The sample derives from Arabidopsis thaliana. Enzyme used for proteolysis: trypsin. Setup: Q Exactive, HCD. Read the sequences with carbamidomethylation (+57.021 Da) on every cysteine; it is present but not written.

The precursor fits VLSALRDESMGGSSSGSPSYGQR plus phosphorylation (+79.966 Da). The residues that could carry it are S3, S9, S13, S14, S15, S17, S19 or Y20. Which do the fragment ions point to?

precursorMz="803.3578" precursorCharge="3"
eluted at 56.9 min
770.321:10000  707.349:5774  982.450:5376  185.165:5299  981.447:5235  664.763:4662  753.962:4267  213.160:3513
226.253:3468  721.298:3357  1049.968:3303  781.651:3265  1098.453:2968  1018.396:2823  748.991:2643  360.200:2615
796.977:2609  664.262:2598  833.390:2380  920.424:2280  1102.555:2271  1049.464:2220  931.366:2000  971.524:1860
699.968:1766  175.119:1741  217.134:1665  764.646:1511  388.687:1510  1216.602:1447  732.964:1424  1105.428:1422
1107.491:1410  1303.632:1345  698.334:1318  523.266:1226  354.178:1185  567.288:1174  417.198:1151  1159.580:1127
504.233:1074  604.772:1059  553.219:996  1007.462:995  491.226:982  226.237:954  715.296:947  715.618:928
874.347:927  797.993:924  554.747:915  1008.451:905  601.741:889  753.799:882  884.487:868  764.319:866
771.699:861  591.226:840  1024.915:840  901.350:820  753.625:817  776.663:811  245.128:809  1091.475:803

Site assignment: S17 (VLSALRDESMGGSSSGS(ph)PSYGQR). The observation of y7 at 874.347 and y8 at 931.366 is consistent with S17 and inconsistent with S15. A modification at S17 accounts for y6(2+) at 354.178 and y6 at 707.349, whereas one at S19 does not. With the modification on S17 there is a fit to y7 at 874.347, y8 at 931.366 and y9 at 1018.396; with it on S14 there is not.

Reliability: very high
Labelled peaks: 175.12 is y1, 185.17 is a2, 213.16 is b2, 354.18 is y6(2+), 360.20 is y3, 388.69 is y7-H3PO4(2+), 417.20 is y8-H3PO4(2+), 504.23 is y10-H3PO4(2+), 523.27 is y4, 553.22 is y10(2+), 604.77 is y13-H3PO4(2+), 707.35 is y6, 833.39 is y8-H3PO4, 874.35 is y7, 884.49 is b8, 920.42 is y9-H3PO4, 931.37 is y8, 971.52 is b9, 1007.46 is y10-H3PO4, 1018.40 is y9, 1049.46 is y21-H3PO4(2+), 1049.97 is y21-H3PO4(2+) M+1, 1098.45 is y21(2+), 1102.56 is b10, 1105.43 is y10, 1159.58 is b11, 1216.60 is b12, 1303.63 is b13